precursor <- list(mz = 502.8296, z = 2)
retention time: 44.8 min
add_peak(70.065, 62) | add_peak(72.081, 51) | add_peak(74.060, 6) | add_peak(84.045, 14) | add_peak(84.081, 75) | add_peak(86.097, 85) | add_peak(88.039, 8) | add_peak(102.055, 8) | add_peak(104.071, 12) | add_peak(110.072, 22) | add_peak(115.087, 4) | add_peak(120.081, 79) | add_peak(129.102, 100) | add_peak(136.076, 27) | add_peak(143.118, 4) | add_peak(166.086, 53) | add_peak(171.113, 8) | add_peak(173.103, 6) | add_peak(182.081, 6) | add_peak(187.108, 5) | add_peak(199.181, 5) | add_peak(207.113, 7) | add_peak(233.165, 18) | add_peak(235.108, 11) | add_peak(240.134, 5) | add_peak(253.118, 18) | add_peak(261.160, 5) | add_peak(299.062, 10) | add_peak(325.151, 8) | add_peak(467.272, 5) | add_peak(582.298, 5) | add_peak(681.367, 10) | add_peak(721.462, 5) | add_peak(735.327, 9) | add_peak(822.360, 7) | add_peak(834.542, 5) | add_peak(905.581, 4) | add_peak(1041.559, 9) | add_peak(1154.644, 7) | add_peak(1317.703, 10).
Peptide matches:
1. VAIAKVKLY, probability 0.98
Mods: none | Theoretical neutral mass: 1003.6430 Da | Precursor mass error: +1.6 ppm | Share of listed intensity explained: 36% | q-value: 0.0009 | Protein: Sphingosine 1-phosphate receptor 2 (S1PR2, O95136) | Location: 132-140 | Observed mass: 1003.645 Da
Assigned peaks: immonium L/I at 86.097, immonium K-NH3 at 84.081, immonium V at 72.081, immonium Y at 136.076, b5-H2O 2+ at 233.165, b2 at 171.113, y1 at 182.081, y6 at 721.462, y7 at 834.542, y8 at 905.581, a2 at 143.118

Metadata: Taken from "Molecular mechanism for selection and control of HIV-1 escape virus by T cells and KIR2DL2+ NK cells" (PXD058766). The study's record names Homo sapiens and Human immunodeficiency virus 1. Sample conditions: strain: CD4.221-C*12:02; material: B lymphoblastoid cells; treatment: HIV-1 NL4-3 PolV472A infection; genotype: virus Pol V472A mutant; time: 3 days post infection; extract: HLA class I peptides (W6/32 immunoprecipitation); fraction: even fraction pool. Digestion protocol: none (no protease). The mass spectrometer was Q Exactive HF.